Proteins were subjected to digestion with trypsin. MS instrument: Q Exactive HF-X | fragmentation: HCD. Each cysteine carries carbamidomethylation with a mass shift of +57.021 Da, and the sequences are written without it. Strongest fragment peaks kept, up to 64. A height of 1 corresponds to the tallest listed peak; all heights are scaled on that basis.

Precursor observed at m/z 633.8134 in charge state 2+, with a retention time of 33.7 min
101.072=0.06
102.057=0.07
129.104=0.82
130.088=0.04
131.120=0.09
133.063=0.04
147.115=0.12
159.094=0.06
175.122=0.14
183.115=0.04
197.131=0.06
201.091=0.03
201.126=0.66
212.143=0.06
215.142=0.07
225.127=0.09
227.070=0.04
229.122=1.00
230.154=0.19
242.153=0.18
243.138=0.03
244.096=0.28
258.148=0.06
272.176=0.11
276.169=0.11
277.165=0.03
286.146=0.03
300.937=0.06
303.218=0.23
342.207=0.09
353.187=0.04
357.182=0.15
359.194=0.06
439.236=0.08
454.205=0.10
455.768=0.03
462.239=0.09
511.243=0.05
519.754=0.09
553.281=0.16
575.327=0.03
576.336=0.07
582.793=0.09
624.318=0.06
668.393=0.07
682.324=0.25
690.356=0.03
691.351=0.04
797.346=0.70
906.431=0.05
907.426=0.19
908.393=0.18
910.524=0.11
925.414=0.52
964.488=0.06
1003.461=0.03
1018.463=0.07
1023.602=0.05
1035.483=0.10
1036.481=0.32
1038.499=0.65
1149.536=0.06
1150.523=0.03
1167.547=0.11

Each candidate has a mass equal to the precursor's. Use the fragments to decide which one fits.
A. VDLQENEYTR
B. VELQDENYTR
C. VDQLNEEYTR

B: VELQDENYTR.

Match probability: 0.99
Annotation: 175.12 [y1]; 276.17 [y2]; 439.24 [y3]; 553.28 [y4]; 682.32 [y5]; 797.35 [y6]; 925.41 [y7]; 1038.50 [y8]; 519.75 [y8++]; 1167.55 [y9]; 229.12 [b2]; 342.21 [b3]; 908.39 [y7-NH3]; 454.21 [y7-H2O++]; 511.24 [y8-NH3++]; 1149.54 [y9-H2O]; 1150.52 [y9-NH3]; 201.13 [a2]; 215.14 [EL-CO internal]; 225.13 [EL-H2O internal]; 242.15 [LQ internal]; 243.14 [EL internal]; 244.10 [QD internal]; 357.18 [LQD internal]; 101.07 [imm Q]; 102.06 [imm E]
Another precursor seems to contribute: TKETDDIWEK/2 at m/z 632.82, with 147.12 [y1]; 230.15 [b2]; 462.24 [y3]; 575.33 [y4]; 690.36 [y5]; 906.43 [y7]; 1035.48 [y8]